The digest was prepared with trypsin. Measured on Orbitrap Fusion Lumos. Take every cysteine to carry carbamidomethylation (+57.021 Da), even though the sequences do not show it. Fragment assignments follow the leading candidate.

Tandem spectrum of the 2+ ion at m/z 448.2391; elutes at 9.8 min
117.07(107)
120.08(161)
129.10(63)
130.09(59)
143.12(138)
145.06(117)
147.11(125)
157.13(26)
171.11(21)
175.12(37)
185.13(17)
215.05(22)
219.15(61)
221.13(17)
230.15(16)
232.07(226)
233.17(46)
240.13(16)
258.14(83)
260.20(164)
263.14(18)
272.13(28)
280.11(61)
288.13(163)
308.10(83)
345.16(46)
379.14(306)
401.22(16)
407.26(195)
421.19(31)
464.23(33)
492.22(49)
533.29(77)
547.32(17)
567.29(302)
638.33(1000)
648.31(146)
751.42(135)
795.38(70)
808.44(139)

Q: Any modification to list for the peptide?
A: Negative.

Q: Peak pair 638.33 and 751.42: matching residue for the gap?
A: Measured gap 113.09 versus residue mass 113.08: a match to leucine or isoleucine (L/I).

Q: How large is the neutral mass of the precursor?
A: M = (m/z − 1.00728) × 2 = 894.464 Da.

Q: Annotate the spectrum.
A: 117.07 [a2] | 120.08 [immonium F] | 129.10 [y1-H2O] | 130.09 [y1-NH3] | 143.12 [int GI-CO] | 145.06 [b2] | 147.11 [y1] | 157.13 [int IA-CO] | 171.11 [int GI] | 185.13 [int IA] | 230.15 [a3] | 232.07 [int AC] | 240.13 [b3-H2O] | 258.14 [b3] | 260.20 [y2] | 280.11 [int CF-CO] | 308.10 [int CF] | 345.16 [int IAC] | 379.14 [int ACF] | 407.26 [y3] | 421.19 [int CFL] | 492.22 [int IACF] | 567.29 [y4] | 638.33 [y5] | 751.42 [y6] | 808.44 [y7]

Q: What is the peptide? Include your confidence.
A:
- SGIACFLK | 0.99